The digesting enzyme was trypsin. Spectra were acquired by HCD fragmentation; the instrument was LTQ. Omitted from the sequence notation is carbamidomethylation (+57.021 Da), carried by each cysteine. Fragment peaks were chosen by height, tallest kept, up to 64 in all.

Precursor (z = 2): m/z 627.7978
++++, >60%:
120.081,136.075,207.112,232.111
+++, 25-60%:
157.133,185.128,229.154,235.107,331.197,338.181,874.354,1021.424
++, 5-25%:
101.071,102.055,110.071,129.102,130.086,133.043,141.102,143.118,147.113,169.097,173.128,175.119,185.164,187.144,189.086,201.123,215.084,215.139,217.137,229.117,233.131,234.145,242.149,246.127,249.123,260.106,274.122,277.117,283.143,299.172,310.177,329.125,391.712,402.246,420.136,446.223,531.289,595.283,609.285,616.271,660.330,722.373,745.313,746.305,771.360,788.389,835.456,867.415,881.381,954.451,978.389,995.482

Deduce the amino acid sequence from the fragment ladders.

The precursor, m/z 627.7978 with charge state 2+, has neutral mass 1253.581 Da.

The y-ion series, read from the C-terminus, with a start of 19.018 (water plus a proton):
y1 147.113: +128.095 = K
y2 234.145: +87.032 = S
y3 331.197: +97.052 = P
y4 446.223: +115.026 = D
y5 609.285: +163.062 = Y
y6 722.373: +113.088 = L/I
y7 835.456: +113.083 = L/I
y8 995.482: +160.026 = C(+57.02)
Mass difference, last y ion to MH+: 259.11 = a gap that could be C(+57.02) + V, or M + Q

b fragments, read from the N-terminus, starting with one proton (1.007):
b2 260.106: +259.099 = a gap that could be C(+57.02) + V, or M + Q
b3 420.136: +160.030 = C(+57.02)

The steps fix <259.099>CLLYDPSK, where a mass stands for residues that they leave open. Any L could be I.

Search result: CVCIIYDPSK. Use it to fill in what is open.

C[+57.0215]V weighs 259.099, for the gap of 259.099.
Total: 1253.578 Da calculated, 1253.581 Da from the precursor.

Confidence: 0.99
Annotation: 136.075 Imm-Y, 232.111 a2, 331.197 y3, 995.482 y8, 260.106 b2, 420.136 b3, 129.102 y1-H2O, 147.113 y1, 722.373 y6, 133.043 a1, 609.285 y5, 835.456 y7, 446.223 y4, 130.086 y1-NH3, 234.145 y2